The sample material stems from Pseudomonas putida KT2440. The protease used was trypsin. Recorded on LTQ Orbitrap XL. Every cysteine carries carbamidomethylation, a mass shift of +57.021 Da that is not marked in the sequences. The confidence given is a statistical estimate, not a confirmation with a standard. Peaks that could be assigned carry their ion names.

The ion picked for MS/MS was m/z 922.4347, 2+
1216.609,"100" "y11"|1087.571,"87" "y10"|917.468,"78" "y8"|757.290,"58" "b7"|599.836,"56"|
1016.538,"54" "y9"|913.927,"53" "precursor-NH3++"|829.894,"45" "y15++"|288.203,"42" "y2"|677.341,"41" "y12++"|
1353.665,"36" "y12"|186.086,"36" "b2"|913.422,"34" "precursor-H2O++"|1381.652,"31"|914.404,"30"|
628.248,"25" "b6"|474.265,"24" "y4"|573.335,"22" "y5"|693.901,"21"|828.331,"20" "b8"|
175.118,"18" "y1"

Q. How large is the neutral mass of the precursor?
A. 1842.855 Da, from (m/z − 1.00728) × 2.

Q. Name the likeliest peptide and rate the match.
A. GQMSSHEAVNTEVGELR
Conf.: firm, 99%
Lower-ranked matches: none